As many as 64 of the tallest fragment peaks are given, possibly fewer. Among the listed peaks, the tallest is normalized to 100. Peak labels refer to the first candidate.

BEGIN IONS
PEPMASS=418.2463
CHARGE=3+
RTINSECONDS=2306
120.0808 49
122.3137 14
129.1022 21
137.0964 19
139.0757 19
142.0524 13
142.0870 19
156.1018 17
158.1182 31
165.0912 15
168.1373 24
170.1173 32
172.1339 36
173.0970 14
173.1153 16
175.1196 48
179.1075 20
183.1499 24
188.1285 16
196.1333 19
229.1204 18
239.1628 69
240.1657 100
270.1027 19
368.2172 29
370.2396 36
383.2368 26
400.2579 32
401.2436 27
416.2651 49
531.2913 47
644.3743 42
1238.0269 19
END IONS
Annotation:
m/z 175.12: y1 +R
m/z 416.27: y3 +QL
m/z 531.29: y4 +D
m/z 644.37: y5 +L
m/z 229.12: b2 +ID
Interpretation: IDAPLVLDQLR (very strong)
Mods: none
Formula: C56H97N15O17
Calculated mass: 1251.7187 Da
Share of listed intensity explained: 21%
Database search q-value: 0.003
Neutral mass: 1251.717 Da
Stretches of unproven order: I1-D2, A3-V6, Q9-L10

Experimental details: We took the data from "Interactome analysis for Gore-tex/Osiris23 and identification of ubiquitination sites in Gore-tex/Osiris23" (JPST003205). The sample was prepared from Drosophila melanogaster. Experimental condition: strain: Schneider 2 (S2) cells; material: cultured cells; medium: Sf-900II serum-free medium. Proteins were subjected to digestion with trypsin.